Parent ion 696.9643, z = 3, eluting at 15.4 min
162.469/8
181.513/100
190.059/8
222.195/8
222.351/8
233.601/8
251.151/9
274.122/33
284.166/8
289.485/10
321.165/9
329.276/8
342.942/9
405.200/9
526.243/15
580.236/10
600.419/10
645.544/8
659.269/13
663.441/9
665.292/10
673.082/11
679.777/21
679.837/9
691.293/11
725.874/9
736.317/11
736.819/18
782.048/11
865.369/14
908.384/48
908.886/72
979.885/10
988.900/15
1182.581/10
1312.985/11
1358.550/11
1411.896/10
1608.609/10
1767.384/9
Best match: LC(+57.02)SEQLSSQDHYDYGMR
Assignment confidence: fairly high, 90%
Mass error: +1.6 ppm
Share of listed intensity explained: 42%
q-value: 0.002
Stretches of unproven order: S3-Q5, S7-D13, Y14-R17
Annotated peaks: {"274.12": "b2", "526.24": "y4", "659.27": "y16+++", "679.78": "y11++", "691.29": "precursor-NH3+++", "736.32": "y12++", "736.82": "y12++ 13C", "908.38": "y15++", "908.89": "y15++ 13C", "979.89": "y16-NH3++", "1358.55": "y11"}

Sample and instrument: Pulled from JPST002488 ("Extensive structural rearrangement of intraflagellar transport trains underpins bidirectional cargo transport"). The biological source of the sample is Chlamydomonas reinhardtii. Sample conditions: strain: CC-4422 (dhc1b-3, mt+); genotype: dhc1b-3 temperature-sensitive dynein-2 heavy chain mutant; material: cilia; treatment: 34 °C for 10 hours, in situ DSSO cross-linking; medium: Tris-acetate-phosphate (TAP); extract: DSSO cross-linked peptides, size exclusion chromatography fraction; fraction: SEC A2. Proteins were subjected to digestion with trypsin. The data come from Orbitrap Eclipse.